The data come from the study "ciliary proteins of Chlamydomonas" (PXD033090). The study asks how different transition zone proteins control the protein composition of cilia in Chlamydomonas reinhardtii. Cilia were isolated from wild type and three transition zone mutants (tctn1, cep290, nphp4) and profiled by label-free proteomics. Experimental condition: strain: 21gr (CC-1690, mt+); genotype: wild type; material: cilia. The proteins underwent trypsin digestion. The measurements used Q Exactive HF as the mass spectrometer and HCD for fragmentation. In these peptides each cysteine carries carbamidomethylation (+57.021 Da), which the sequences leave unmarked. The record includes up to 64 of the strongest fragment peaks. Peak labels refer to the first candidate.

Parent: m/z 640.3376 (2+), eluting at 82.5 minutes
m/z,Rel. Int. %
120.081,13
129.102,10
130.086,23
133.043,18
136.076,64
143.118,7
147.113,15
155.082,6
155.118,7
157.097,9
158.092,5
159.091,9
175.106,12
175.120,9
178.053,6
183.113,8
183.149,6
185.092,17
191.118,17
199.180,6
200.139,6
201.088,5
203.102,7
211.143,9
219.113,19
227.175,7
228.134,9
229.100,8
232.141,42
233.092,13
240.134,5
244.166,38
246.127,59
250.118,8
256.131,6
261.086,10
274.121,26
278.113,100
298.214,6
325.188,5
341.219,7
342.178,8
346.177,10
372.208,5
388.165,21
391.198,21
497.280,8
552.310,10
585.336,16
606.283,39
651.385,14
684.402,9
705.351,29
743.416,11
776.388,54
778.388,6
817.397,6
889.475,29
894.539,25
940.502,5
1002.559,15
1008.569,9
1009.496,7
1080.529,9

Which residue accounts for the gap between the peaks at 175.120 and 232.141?
The spacing comes out at 57.021. That corresponds to glycine (G), residue mass 57.021.

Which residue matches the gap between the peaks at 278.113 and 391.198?
Taking the difference yields 113.085, in agreement with leucine or isoleucine (L/I), residue mass 113.084.

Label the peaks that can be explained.
y1	175.12
y2	232.14
y6	606.28
y7	705.35
y8	776.39
y9	889.48
y10	1002.56
b2	278.11
b3	391.20
y1-NH3	158.09
b2-NH3	261.09
a2	250.12
int. VG-CO	129.10
int. VG	157.10
int. TT-CO	175.11
int. TT-H2O	185.09
int. LL-CO	199.18
int. NL-CO	200.14
int. TT	203.10
int. LL	227.18
int. NL	228.13
int. LLA	298.21
int. NLL	341.22
imm Y	136.08

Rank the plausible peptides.
YNLLAVGTTDGR, probability 99%

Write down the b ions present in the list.
b2 and b3.

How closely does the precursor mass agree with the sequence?
A theoretical m/z of 640.3357 puts the error at +3.0 ppm.

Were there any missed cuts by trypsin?
Count: 0.

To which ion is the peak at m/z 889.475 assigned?
The peak at m/z 889.475 is assigned to y9, which represents the last 9 residues (LAVGTTDGR), charge 1+.